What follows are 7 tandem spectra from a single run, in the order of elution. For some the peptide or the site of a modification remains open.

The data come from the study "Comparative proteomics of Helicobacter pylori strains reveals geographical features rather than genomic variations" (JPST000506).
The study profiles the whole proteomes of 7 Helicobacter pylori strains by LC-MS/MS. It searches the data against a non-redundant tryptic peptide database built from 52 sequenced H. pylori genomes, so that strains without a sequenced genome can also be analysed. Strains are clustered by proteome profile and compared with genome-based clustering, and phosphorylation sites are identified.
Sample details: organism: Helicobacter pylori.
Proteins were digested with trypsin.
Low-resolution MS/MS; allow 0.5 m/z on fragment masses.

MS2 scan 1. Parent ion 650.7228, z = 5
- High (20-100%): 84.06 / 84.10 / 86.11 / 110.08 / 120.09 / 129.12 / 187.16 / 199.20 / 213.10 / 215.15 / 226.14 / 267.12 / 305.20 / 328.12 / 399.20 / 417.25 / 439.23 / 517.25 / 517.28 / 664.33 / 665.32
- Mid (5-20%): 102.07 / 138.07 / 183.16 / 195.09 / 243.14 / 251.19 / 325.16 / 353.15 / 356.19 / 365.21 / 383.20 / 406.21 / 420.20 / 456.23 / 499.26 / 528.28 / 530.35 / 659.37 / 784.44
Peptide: QEINFDSMSLNPTGFM[+15.9949]VTGYDVTEIAILK [30%]; or QEINFDSM[+15.9949]SLNPTGFMVTGYDVTEIAILK [20%]
Localization is not certain.
Assigned peaks, assuming the first:
imm. L/I: 86.11
imm. F: 120.09
y1-H2O: 129.12
y3^2+: 187.16
y2-NH3 or b4^2+: 243.14
b3-H2O: 353.15
y3-NH3: 356.19

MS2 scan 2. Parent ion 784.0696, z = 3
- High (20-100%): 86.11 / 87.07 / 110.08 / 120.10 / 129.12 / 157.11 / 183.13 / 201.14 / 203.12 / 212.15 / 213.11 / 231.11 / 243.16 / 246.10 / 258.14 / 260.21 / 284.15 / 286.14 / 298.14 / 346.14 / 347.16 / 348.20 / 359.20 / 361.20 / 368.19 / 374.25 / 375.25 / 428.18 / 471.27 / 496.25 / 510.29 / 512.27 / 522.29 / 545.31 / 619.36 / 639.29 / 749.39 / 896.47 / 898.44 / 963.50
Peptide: KQGVSALTAC[+57.0215]DTDSLAIEETLK [90%]
Modified residues: carbamidomethylation on C10 | Calculated monoisotopic mass: 2349.1734 Da | Precursor mass error: +5.8 ppm | Matched intensity: 21% | Organism: Helicobacter pylori | Order not shown by the fragments: K1-I17, L21-K22
Assigned peaks:
imm. L/I: 86.11
y1-H2O or b2^2+: 129.12
y2-NH3: 243.16
y2: 260.21
a3 or b6^2+: 286.14
y3: 361.20
y5: 619.36

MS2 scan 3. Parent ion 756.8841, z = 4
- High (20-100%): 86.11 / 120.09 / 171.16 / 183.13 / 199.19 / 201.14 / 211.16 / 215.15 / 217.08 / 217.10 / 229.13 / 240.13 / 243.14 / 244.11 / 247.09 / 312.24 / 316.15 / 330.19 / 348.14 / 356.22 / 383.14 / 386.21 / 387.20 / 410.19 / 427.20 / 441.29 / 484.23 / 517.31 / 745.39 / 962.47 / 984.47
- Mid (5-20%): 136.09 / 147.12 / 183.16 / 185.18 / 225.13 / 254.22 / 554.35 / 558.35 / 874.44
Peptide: none found

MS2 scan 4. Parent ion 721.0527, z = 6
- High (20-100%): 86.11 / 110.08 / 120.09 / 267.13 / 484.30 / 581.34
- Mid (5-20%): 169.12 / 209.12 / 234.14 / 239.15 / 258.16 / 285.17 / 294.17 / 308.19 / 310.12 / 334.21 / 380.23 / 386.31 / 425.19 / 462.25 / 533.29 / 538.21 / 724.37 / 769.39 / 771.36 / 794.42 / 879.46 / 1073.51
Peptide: KYGIALNQANWKSLLGIINGFSNTANYHFSQGNLVVGAIK [60%]
Assigned peaks:
imm. L/I: 86.11
imm. H: 110.08
imm. F: 120.09
b5^2+: 267.13
b4: 462.25
b5: 533.29
b14^2+: 794.42
b16^2+: 879.46
b10: 1073.51

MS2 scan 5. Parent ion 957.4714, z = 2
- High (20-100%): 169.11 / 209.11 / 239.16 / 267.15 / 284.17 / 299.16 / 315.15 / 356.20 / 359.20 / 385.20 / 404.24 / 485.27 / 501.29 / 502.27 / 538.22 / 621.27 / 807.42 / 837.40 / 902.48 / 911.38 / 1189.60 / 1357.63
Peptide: EQGLEIQLTHHNETHK [90%]
Modified residues: none | Calculated monoisotopic mass: 1912.9391 Da | Precursor mass error: -5.7 ppm | Matched intensity: 35% | Order not shown by the fragments: E1-G3, L4-E5, I6-L8, H10-E13, H15-K16
Assigned peaks:
y2-NH3: 267.15
y2: 284.17
b3: 315.15
y3: 385.20
y7: 902.48
b8: 911.38
y11: 1357.63

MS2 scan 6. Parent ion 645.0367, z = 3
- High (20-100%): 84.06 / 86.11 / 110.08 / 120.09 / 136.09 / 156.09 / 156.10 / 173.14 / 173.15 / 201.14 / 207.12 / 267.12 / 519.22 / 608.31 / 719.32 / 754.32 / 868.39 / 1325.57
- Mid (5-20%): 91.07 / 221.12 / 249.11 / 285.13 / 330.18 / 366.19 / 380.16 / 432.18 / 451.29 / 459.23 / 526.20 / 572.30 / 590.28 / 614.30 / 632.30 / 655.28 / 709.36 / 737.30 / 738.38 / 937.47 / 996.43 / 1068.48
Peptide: GIIAVNILDSEVIHIQAK [60%]
Assigned peaks:
imm. L/I: 86.11
imm. H: 110.08
y2-NH3: 201.14
y4: 459.23
y6: 709.36
y8: 937.47
b10: 996.43

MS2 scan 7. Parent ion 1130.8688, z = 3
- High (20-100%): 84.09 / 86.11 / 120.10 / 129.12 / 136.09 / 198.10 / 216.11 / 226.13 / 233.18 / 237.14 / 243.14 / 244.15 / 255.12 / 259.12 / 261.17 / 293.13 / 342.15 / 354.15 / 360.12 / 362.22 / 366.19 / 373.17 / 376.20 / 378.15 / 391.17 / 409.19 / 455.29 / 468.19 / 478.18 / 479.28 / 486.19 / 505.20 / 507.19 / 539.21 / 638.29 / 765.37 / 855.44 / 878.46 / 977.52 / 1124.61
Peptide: LSGNTYEDDFIENFFVANTHDILLFITNK [60%]
Assigned peaks:
imm. L/I: 86.11
imm. F: 120.10
y1-H2O: 129.12
imm. Y: 136.09
y2-H2O: 243.14
y2: 261.17
y3: 362.22
b7: 765.37